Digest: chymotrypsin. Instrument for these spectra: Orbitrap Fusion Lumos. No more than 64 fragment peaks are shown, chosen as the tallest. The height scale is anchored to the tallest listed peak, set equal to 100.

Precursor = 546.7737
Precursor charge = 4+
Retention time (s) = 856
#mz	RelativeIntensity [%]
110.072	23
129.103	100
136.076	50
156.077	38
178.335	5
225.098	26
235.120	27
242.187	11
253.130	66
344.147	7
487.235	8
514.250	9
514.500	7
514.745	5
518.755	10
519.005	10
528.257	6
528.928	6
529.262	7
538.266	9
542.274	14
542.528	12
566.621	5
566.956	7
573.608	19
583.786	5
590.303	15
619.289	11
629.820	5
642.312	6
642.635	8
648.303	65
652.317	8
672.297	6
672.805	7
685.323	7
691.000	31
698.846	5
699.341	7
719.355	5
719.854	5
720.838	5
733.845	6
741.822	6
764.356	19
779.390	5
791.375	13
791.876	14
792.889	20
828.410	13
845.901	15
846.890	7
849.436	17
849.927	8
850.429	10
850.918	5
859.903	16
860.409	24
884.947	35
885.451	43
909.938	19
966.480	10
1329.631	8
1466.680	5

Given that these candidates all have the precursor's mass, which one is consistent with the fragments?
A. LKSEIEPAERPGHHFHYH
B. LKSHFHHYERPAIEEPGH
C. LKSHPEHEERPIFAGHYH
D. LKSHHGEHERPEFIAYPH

D

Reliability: confident, 99%
Assignments:
y_2+ 253.130
y_16+++ 648.303
imm. Y 136.076
b_15++ M+1 885.451
y_1+ 156.077
b_15++ 884.947
y_17+++ 691.000
y_2-H2O+ 235.120
internal SH 225.098
y_14++ M+1 860.409
imm. H 110.072
b_13++ 792.889
y_14+++ 573.608
b_14++ 849.436
y_14++ 859.903
b_15+++ 590.303
y_13++ M+1 791.876
precursor-H2O++++ 542.274
y_13++ 791.375
precursor-H2O++++ M+1 542.528
y_15+++ 619.289
b_2+ 242.187
b_16++ 966.480
y_4+ 487.235
b_13+++ M+1 529.262
b_14+++ M+1 566.956
b_9++ 528.257
b_13+++ 528.928
b_12++ M+1 719.854
b_12++ 719.355
y_10++ 629.820
b_14+++ 566.621